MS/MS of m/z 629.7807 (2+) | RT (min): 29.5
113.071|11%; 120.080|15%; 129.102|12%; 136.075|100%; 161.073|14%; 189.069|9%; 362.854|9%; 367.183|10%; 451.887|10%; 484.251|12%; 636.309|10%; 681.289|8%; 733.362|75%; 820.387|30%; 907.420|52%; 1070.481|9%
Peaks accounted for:
y6: 636.31
y7 +P: 733.36
y7^2: 367.18
y8 +S: 820.39
y9 +S: 907.42
y10 +Y: 1070.48
b2 +GM: 189.07
a2: 161.07
imm. Y: 136.08
Peptide call: GMYSSPPGYGSR [high, 90%]
Formula: C54H79N15O18S; Error: +1.6 ppm; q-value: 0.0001; From protein: Aspartate aminotransferase, mitochondrial (AAT1, Q01802); Protein positions: 334-345; Taxon: Saccharomyces cerevisiae; Neutral mass: 1257.547 Da; Order not shown by the fragments: G1-M2, P7-R12

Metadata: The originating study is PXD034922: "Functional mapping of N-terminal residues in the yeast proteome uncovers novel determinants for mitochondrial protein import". Source species: Saccharomyces cerevisiae. Sample conditions: strain: BY4741; material: cells; genotype: NAT3-protein A tagged; treatment: bait Nat3p (NatB); extract: IgG affinity purification of translating ribosomes (sel-TRAP). The enzyme used for digestion was trypsin. Data were collected with HCD fragmentation on Q Exactive.